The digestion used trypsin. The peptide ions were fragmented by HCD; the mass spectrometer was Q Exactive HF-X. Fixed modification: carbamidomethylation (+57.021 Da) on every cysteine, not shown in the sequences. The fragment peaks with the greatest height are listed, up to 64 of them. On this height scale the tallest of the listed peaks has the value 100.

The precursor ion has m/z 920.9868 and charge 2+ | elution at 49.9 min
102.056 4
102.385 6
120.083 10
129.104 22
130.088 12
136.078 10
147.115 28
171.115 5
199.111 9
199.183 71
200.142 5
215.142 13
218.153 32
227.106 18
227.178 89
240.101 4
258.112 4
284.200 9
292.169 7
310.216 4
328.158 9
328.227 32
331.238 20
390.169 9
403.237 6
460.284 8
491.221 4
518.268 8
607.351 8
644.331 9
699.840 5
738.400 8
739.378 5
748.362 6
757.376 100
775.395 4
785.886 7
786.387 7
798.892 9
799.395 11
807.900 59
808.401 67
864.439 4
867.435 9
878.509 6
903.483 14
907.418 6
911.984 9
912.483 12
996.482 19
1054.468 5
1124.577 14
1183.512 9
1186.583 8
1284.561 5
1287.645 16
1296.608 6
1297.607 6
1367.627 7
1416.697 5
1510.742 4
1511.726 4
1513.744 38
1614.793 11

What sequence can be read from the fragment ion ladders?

The precursor m/z of 920.9868 at charge 2+ translates to a neutral mass of 1839.959 Da.

Here is the y series, read from the C-terminus and starting from water plus a proton (19.018):
y1 147.115: +128.097 = K
y2 218.153: +71.038 = A
y3 331.238: +113.085 = L/I
y4 460.284: +129.046 = E
y5 607.351: +147.067 = F
y6 738.400: +131.049 = M
y7 867.435: +129.035 = E
y8 996.482: +129.047 = E
y9 1124.577: +128.095 = K
y10 1287.645: +163.068 = Y
y11 1416.697: +129.052 = E
y12 1513.744: +97.047 = P
y13 1614.793: +101.049 = T
Delta (MH+ - last y): 226.17 = maybe L/I + L/I

With a proton (1.007) as the starting point, the b ladder from the N-terminus reads:
b2 227.178: +226.171 = maybe L/I + L/I
b3 328.227: +101.049 = T

So far the sequence reads {226.171}TPEYKEEMFELAK, with masses in place of the unread parts. Mass does not tell L from I, so L stands for either.

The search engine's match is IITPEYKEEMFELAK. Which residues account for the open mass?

The gap of 226.171 is II, calculated 226.168.
The peptide's calculated mass is 1839.933 Da.

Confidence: confident, 99%
Matched peaks: 757.376 (y12^2) | 227.178 (b2) | 199.183 (a2) | 808.401 (y13^2 13C) | 807.900 (y13^2) | 1513.744 (y12) | 218.153 (y2) | 328.227 (b3) | 147.115 (y1) | 129.104 (y1-H2O) | 331.238 (y3) | 996.482 (y8) | 227.106 (internal PE) | 1287.645 (y10) | 1124.577 (y9) | 215.142 (internal IT) | 912.483 (precursor-H2O^2 13C) | 130.088 (y1-NH3) | 799.395 (y13-H2O^2 13C) | 1614.793 (y13) | 136.078 (Imm-Y) | 120.083 (Imm-F) | 911.984 (precursor-H2O^2) | 199.111 (internal TP) | 644.331 (y10^2) | 867.435 (y7) | 798.892 (y13-H2O^2) | 390.169 (internal PEY) | 607.351 (y5) | 738.400 (y6) | 518.268 (internal PEYK) | 460.284 (y4) | 292.169 (internal YK) | 200.142 (y2-H2O) | 1416.697 (y11) | 699.840 (y11-H2O^2) | 171.115 (internal TP-CO) | 310.216 (b3-H2O) | 102.056 (Imm-E) | 1510.742 (b12) | 864.439 (y14^2) | 491.221 (internal TPEY)